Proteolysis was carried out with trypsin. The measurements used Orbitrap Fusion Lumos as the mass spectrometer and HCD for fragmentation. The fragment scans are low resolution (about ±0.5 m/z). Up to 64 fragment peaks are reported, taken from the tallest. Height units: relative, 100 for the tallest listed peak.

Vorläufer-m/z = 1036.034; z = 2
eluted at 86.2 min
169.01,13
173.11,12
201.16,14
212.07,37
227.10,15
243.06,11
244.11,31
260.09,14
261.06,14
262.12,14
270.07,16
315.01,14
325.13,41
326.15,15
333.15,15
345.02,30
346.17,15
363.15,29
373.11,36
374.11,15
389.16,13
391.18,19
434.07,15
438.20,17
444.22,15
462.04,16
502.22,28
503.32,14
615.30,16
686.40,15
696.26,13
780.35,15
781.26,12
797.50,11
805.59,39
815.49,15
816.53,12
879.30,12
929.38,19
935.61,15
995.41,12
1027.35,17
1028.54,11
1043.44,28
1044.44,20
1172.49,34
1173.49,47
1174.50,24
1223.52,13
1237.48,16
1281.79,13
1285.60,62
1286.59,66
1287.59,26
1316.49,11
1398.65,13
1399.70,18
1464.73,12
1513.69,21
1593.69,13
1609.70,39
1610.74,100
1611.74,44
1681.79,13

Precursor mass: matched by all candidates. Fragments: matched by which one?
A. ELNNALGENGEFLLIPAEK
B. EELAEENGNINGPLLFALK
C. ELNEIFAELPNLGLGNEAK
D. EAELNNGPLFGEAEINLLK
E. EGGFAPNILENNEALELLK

E, which is EGGFAPNILENNEALELLK. The matched b and y ions number 2 for A, 3 for B, 2 for C, 5 for D and 17 for E.

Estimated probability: 0.99
Peak annotations: 1285.60: y11, 1609.70: y14, 805.59: y14 2+, 373.11: y3, 1172.49: y10, 244.11: b3, 363.15: a4, 1043.44: y9, 502.22: y4, 1044.44: y9 isotope, 391.18: b4, 929.38: y8, 462.04: b5, 615.30: y5, 434.07: a5, 686.40: y6, 444.22: b5-H2O, 815.49: y7, 260.09: y2, 1398.65: y12, 169.01: b2-H2O, 243.06: y2-NH3